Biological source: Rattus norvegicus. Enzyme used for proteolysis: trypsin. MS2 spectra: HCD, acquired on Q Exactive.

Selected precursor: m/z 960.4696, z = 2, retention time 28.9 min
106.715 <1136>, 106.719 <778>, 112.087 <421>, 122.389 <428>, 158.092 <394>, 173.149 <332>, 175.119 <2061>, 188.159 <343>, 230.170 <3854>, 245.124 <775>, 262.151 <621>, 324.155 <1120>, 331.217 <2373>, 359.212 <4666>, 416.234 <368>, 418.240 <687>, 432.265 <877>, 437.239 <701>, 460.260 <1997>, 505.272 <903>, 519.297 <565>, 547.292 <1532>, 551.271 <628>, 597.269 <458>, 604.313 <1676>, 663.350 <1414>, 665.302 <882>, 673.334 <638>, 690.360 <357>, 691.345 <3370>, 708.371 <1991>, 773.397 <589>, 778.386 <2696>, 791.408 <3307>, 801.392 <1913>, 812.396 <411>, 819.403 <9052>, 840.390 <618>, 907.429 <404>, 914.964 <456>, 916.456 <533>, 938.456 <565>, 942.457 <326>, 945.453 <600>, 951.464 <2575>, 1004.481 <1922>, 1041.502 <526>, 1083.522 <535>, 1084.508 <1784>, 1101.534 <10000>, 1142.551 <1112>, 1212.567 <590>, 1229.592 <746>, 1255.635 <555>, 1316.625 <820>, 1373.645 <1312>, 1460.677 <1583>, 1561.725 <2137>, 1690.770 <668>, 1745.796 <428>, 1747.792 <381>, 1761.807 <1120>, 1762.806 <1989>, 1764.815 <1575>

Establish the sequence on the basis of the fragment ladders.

Taking the precursor at m/z 960.4696 with its charge of 2+, we get a neutral mass of 1918.925 Da.

From the C-terminus, the y series, with water plus one proton (19.018) as its origin:
y1 175.119: +156.101 = R
y2 262.151: +87.032 = S
y 418.240: +156.089 = tentatively R, or G + V, order unknown
y 505.272: +87.032 = S
y 665.302: +160.030 = C(+57.02)
y 778.386: +113.084 = L/I
y 907.429: +129.043 = E
y 1004.481: +97.052 = P
y 1101.534: +97.053 = P
y 1229.592: +128.058 = Q
y 1316.625: +87.033 = S
y 1373.645: +57.020 = G
y 1460.677: +87.032 = S
y 1561.725: +101.048 = T
From the last y ion up to MH+: 358.21 = E with the terminal +229.16

b series, reading in from the N-terminus, initial value a proton (1.007):
b1 359.212: +358.205 = E with the terminal +229.16
b2 460.260: +101.048 = T
b3 547.292: +87.032 = S
b4 604.313: +57.021 = G
b5 691.345: +87.032 = S
b6 819.403: +128.058 = Q
b7 916.456: +97.053 = P
b9 1142.551: +226.095 = tentatively E + P, order unknown
b10 1255.635: +113.084 = L/I

These singly charged ions give only part of the sequence: [TMT6plex]-ETSGSQPPELC[Carbamidomethyl]S(156.089 Da)SR. Mass does not tell L from I, so L stands for either.

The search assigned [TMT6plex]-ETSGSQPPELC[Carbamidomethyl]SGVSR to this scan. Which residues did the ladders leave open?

Gap 156.089 -> GV (156.090)
Total: 1918.926 Da calculated, 1918.925 Da from the precursor.

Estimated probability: 0.99
Assignments: y10 1101.534, b6 819.403, b1 359.212, intact tag 230.170, b5 691.345, a6 791.408, y7 778.386, precursor-H2O++ 951.464, a1 331.217, y15 1561.725, y1 175.119, b2 460.260, y9 1004.481, b6-H2O 801.392, y10-NH3 1084.508, b4 604.313, y14 1460.677, b3 547.292, a5 663.350, y13 1373.645, internal-PPE 324.155, b9 1142.551, y5 505.272, y6 665.302, a2 432.265, y12 1316.625, y2-NH3 245.124, y11 1229.592, internal-PPEL 437.239, y4 418.240, b5-H2O 673.334, y10++ 551.271, y2 262.151, y11-NH3 1212.567, a3 519.297, b10 1255.635, y10-H2O 1083.522, b7 916.456, internal-PPELC[Carbamidomethyl] 597.269, R-NH3 immonium 112.087, y8 907.429, y1-NH3 158.092